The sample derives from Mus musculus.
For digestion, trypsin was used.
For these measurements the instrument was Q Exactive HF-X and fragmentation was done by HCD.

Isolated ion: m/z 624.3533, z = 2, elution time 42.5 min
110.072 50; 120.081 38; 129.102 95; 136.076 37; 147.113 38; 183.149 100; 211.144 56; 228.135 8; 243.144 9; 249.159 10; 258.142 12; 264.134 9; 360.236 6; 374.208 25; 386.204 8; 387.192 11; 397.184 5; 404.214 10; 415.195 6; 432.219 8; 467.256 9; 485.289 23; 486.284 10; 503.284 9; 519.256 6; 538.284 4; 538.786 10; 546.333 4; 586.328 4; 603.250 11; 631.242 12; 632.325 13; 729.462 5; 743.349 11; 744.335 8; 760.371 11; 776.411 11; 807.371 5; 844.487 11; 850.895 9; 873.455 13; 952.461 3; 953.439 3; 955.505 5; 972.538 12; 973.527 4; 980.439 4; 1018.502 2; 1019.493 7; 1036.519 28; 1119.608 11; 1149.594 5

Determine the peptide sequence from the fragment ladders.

The precursor is at m/z 624.3533, its charge is 2+, and its neutral mass is 1246.692 Da.

Reading the y ions from the C-terminus, with water plus a proton (19.018) as the start:
y1 147.113: +128.095 = K
y3 404.214: +257.101 = a gap, perhaps A + W, or E + Q
y4 503.284: +99.070 = V
y6 729.462: +226.178 = a mass that would fit L/I + L/I
y ion 1119.608: +390.146 = a stretch of undetermined residues
Going from the last y ion to the whole peptide (MH+): 128.09 = K

Beginning at a proton (1.007), read the b ions from the N-terminus:
b ion 519.256: +518.249 = a stretch of undetermined residues
b ion 844.487: +325.231 = a stretch of undetermined residues
b ion 972.538: +128.051 = Q
Step from the last b ion to MH+ less water: 257.15 = a gap, perhaps E + K, or R + T

Between the cleavages of b 972.538 and y 147.113, by the precursor mass: 129.06 = E

Together the steps give K<gap 390.146><gap 226.178>VQEK, with each open stretch written as its mass.

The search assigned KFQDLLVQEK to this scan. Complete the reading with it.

The gap of 390.146 is FQD, calculated 390.154.
The gap of 226.178 is LL, calculated 226.168.
Its calculated mass is 1246.692 Da, and the precursor gives 1246.692.

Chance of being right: 99%
Fragment matches: 147.11 (y1) | 404.21 (y3) | 503.28 (y4) | 729.46 (y6) | 1119.61 (y9) | 519.26 (b4) | 844.49 (b7) | 972.54 (b8) | 129.10 (y1-H2O) | 258.14 (y2-H2O) | 386.20 (y3-H2O) | 387.19 (y3-NH3) | 955.51 (y8-NH3) | 120.08 (imm(F))